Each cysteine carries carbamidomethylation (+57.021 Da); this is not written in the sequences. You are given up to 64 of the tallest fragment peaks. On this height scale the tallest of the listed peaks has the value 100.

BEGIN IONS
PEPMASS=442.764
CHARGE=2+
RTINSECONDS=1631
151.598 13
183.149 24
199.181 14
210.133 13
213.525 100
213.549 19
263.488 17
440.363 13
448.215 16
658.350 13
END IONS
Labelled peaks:
y4	448.215
y6 +PI	658.350
a2	199.181
Peptide candidates: {"LIPIEGSR": 0.90}
Modifications: none
Formula: C39H69N11O12
Bond coverage: 2 of 7
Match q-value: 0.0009
Protein match: Monoacylglycerol lipase (Rv0183, O07427)
Protein positions: 228-235
Taxon: Mycobacterium tuberculosis

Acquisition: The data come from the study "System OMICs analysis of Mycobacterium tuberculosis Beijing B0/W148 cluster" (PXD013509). Sample: Mycobacterium tuberculosis. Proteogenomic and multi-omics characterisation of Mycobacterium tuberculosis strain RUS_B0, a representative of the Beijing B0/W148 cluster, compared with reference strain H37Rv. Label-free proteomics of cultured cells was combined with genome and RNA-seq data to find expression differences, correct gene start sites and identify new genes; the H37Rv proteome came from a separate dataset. Sample details: material: cells; medium: Middlebrook 7H9 with OADC; extract: whole-cell lysate, in-gel trypsin digest. The proteins were cleaved with trypsin. What were the spectra measured on? Q Exactive.